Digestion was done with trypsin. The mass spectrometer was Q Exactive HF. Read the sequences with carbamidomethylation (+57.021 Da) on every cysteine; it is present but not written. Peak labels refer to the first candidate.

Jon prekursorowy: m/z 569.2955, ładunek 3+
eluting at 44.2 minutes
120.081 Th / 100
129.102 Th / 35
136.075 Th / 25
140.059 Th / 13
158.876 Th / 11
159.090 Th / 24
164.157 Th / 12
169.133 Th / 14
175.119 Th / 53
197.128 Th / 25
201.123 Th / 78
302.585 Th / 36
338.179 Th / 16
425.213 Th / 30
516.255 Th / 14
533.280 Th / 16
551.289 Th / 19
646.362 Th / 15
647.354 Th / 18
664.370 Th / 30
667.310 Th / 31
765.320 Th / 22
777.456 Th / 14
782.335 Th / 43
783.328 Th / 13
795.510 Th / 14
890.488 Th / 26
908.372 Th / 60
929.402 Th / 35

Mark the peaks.
- y1+ +R, 175.119
- y2+ +Y, 338.179
- y3+ +S, 425.213
- y5+ +NQ, 667.310
- y6+ +D, 782.335
- y7+ +F, 929.402
- b5+, 551.289
- b6+ +I, 664.370
- b7+ +L, 777.456
- b5-H2O+, 533.280
- b6-H2O+, 646.362
- immonium F, 120.081
- immonium Y, 136.075

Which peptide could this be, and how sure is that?
QLHTAILFDNQSYR, 99%

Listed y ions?
y1, y2, y3, y5, y6 and y7.

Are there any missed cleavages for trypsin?
No missed cleavages.

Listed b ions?
b5, b6 and b7.

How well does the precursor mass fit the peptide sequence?
We calculate m/z 569.2934, so the error is +3.7 ppm.